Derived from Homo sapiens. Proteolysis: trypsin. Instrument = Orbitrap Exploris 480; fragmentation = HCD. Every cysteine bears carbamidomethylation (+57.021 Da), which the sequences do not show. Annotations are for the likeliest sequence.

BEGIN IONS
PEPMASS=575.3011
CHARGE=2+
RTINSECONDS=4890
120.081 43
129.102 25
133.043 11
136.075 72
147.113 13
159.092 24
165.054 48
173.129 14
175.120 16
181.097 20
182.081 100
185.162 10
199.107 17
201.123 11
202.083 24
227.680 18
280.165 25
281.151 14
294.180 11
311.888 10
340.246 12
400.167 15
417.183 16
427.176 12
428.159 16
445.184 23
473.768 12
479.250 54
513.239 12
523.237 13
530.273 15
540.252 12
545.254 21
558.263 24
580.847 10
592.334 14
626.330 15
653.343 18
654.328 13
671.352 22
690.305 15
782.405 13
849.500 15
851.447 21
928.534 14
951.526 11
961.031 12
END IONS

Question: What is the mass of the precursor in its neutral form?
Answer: 1148.588 Da, obtained as 2 × (m/z − 1.00728).

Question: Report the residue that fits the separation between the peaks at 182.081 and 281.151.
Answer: The distance between the peaks is 99.070, which fits the residue mass of valine (V), 99.068.

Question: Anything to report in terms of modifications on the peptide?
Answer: No, none.

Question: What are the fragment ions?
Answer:
| m/z | ion |
|---|---|
| 182.081 | y1 +Y |
| 281.151 | y2 +V |
| 479.250 | y4 +PT |
| 592.334 | y5 +L |
| 202.083 | b2 +SN |
| 445.184 | b4 +GW |
| 558.263 | b5 +I |
| 671.352 | b6 +L |
| 427.176 | b4-18 |
| 428.159 | b4-17 |
| 540.252 | b5-18 |
| 653.343 | b6-18 |
| 654.328 | b6-17 |
| 851.447 | b8-18 |
| 530.273 | a5 |
| 173.129 | int. TV-28 |
| 181.097 | int. PT-18 |
| 199.107 | int. PT |
| 201.123 | int. TV |
| 136.075 | Imm-Y |
| 159.092 | Imm-W |

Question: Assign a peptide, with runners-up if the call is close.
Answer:
  SNGWILPTVY - 0.99

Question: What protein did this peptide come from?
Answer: Aflatoxin B1 aldehyde reductase member 2 (AKR7A2, O43488), residues 187 to 196; number of other genes with the same peptide: 2.